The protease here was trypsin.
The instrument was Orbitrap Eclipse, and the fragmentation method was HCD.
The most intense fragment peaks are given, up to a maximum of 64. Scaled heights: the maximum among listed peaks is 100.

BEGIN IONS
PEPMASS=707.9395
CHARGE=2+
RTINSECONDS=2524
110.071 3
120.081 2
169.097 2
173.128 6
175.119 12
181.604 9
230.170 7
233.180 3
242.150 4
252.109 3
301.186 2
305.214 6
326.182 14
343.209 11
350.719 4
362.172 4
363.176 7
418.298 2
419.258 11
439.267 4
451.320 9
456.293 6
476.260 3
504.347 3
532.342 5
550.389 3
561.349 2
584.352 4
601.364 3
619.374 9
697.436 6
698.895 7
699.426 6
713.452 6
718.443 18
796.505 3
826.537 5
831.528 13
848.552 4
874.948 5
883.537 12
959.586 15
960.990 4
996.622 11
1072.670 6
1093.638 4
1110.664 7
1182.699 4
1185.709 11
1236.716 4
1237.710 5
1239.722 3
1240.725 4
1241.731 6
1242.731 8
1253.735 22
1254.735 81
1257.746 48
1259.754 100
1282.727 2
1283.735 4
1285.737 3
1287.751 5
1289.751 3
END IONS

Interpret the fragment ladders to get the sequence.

Charge 2+ and m/z 707.9395 put the neutral mass of the precursor at 1413.864 Da.

Beginning at water plus a proton (19.018), read the y ions from the C-terminus:
y1 175.119: +156.101 = R
y3 343.209: +168.090 = a gap, perhaps A + P
y4 456.293: +113.084 = L/I
y5 584.352: +128.059 = Q
y6 697.436: +113.084 = L/I
y7 796.505: +99.069 = V
y8 883.537: +87.032 = S
y9 996.622: +113.085 = L/I
Intact peptide (MH+) less the final y ion: 418.25 = N with the terminal +304.21

b ions, from the N-terminus, starting at a proton (1.007):
b1 419.258: +418.251 = N with the terminal +304.21
b2 532.342: +113.084 = L/I
b3 619.374: +87.032 = S
b4 718.443: +99.069 = V
b5 831.528: +113.085 = L/I
b6 959.586: +128.058 = Q
b7 1072.670: +113.084 = L/I
Subtracting water and the last b ion from MH+: 324.19 = a gap, left open

Combined: [+304.2071]-NLSVLQL[168.090 Da]R. These steps give only the mass of each gap. I and L are not distinguished.

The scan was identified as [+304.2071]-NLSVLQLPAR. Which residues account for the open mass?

168.090: PA, 168.090 by calculation
Its calculated mass is 1413.863 Da, and the precursor gives 1413.864.

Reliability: confident, 99%
Assignments:
175.119,y1
305.214,whole tag
326.182,y3-NH3
343.209,y3
419.258,b1
439.267,y4-NH3
456.293,y4
504.347,a2
532.342,b2
584.352,y5
601.364,b3-H2O
619.374,b3
697.436,y6
699.426,prec-NH3(2+)
718.443,b4
796.505,y7
831.528,b5
883.537,y8
959.586,b6
996.622,y9
1072.670,b7